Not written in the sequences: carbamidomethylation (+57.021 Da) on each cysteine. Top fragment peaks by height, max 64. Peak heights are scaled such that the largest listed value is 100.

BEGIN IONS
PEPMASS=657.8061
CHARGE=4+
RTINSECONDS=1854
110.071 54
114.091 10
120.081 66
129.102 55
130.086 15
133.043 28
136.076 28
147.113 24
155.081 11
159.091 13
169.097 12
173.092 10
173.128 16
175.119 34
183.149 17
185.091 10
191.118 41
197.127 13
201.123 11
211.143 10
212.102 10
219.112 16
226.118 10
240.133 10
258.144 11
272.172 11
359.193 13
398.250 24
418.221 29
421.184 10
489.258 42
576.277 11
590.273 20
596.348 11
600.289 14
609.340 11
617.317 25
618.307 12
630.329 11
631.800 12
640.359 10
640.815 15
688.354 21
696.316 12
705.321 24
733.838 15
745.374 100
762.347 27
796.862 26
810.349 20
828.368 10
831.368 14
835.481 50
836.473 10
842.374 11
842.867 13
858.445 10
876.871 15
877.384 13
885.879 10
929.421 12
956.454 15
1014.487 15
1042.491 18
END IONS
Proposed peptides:
1. ARGLPGGCCLHTEGGCSLGAQAGWR, 99%
Modified residues: only the fixed ones; Elemental formula: C107H170N38O34S3; Mass error: +1.9 ppm; Cleavages seen: 17 of 24
Fragment annotation:
imm(H): 110.071
imm(C(cam)): 133.043
internal PG: 155.081
imm(W): 159.091
internal SL-CO: 173.128
y1: 175.119
internal LP-CO: 183.149
b4-NH3(2+): 191.118
internal SL: 201.123
internal LP: 211.143
internal PGG: 212.102
internal SLG-H2O: 240.133
internal SLG: 258.144
b4: 398.250
y3: 418.221
y4: 489.258
b11(2+): 590.273
y5-NH3: 600.289
b7: 609.340
y5: 617.317
b12-H2O(2+): 631.800
b12(2+): 640.815
y6: 688.354
b13-H2O(2+): 696.316
b13(2+): 705.321
b14(2+): 733.838
y7: 745.374
b15(2+): 762.347
b16(2+): 842.374
y8: 858.445
b17-H2O(2+): 876.871
b17(2+): 885.879
b9: 929.421
b10: 1042.491

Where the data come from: Recorded for this sample: run type: standard. Fragmentation mode: HCD. These are synthetic peptides, not a digest.